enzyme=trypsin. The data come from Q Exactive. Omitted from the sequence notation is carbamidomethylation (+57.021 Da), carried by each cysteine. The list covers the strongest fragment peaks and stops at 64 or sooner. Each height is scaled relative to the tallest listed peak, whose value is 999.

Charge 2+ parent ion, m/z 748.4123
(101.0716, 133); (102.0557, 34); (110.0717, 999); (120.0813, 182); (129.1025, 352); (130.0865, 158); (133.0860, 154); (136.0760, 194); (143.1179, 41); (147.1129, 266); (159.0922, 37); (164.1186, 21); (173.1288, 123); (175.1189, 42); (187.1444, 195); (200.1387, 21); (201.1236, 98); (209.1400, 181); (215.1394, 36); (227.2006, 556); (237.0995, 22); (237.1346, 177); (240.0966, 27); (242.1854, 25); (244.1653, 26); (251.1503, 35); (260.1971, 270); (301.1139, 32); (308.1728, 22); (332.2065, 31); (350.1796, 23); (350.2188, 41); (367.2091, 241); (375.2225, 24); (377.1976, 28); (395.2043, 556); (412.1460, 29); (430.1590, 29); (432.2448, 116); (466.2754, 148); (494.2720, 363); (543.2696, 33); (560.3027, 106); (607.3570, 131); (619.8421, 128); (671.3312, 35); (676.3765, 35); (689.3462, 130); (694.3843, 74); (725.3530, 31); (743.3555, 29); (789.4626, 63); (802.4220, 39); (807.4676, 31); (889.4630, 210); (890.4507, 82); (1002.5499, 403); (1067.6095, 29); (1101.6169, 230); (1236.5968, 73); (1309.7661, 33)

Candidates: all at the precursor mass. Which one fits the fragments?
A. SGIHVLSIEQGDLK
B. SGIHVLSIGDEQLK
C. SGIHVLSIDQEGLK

Option A. Matches (b and y ions) = 17 for A, 14 for B and 14 for C.

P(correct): 99%
Annotated peaks: {"101.07": "Q immonium", "102.06": "E immonium", "110.07": "H immonium", "129.10": "y1-H2O", "130.09": "y1-NH3", "147.11": "y1", "173.13": "int LS-CO", "201.12": "int LS", "209.14": "int HV-CO", "237.13": "int HV", "242.19": "y2-H2O", "251.15": "int IH", "260.20": "y2", "301.11": "int QGD", "308.17": "int GIH", "350.22": "int IHV", "367.21": "a4", "375.22": "y3", "377.20": "b4-H2O", "395.20": "b4", "430.16": "int EQGD", "432.24": "y4", "466.28": "a5", "494.27": "b5", "560.30": "y5", "607.36": "b6", "619.84": "y11^2", "671.33": "y6-H2O", "676.38": "y12^2", "689.35": "y6", "694.38": "b7", "789.46": "b8-H2O", "802.42": "y7", "807.47": "b8", "889.46": "y8", "1002.55": "y9", "1101.62": "y10"}